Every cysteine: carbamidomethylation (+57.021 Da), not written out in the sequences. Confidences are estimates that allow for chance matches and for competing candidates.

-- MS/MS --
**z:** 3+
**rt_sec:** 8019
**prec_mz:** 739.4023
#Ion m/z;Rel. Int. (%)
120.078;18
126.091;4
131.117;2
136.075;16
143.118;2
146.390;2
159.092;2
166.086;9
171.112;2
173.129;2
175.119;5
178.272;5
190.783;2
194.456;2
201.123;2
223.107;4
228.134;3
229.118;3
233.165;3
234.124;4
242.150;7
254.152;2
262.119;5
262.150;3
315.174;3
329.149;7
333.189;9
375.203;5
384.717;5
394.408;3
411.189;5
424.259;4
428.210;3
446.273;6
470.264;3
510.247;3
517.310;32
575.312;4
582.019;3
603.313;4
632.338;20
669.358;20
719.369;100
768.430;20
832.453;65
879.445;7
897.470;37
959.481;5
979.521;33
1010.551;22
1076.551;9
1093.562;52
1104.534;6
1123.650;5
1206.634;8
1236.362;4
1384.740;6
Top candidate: LQQEK[+42.0106]VELLNFISDAIASR
Estimated confidence: fairly high, 85%
Other contenders: something else, very low, 15%
Modifications: acetylation on K5 | Precursor error: +0.1 ppm | Matched intensity: 77% | Bond coverage: 15 of 18 | Protein: HTH-type transcriptional regulator rot (rot, Q99TA4) | Order not fixed by the main ion series: L1-Q2, Q3-K5
Peaks accounted for: 126.09 is immonium K(ac)-NH3, 143.12 is immonium K(ac), 173.13 is internal-IS-CO, 175.12 is y1, 201.12 is internal-IS, 228.13 is internal-LN, 229.12 is internal-VE, 234.12 is internal-NF-CO, 242.15 is b2, 262.12 is internal-NF, 262.15 is y2, 315.17 is y3-H2O, 333.19 is y3, 375.20 is internal-LNF, 384.72 is b6++, 446.27 is y4, 470.26 is internal-ELLN, 517.31 is y5, 632.34 is y6, 669.36 is b5, 719.37 is y7, 768.43 is b6, 832.45 is y8, 897.47 is b7, 979.52 is y9, 1010.55 is b8, 1093.56 is y10, 1384.74 is b11

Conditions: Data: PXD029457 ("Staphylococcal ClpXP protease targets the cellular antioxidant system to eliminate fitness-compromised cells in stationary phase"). This sample is of Staphylococcus aureus origin. The study asks how Staphylococcus aureus maintains population fitness in stationary phase after growth with excess glucose, proposing that acetate-induced protein damage triggers ClpXP-dependent cell death by degrading antioxidant capacity. Proteomes of a clpP mutant and wild type were compared in stationary phase, with three biological replicates per group. Proteins were digested with trypsin. Instrument for these spectra: Orbitrap Fusion Lumos.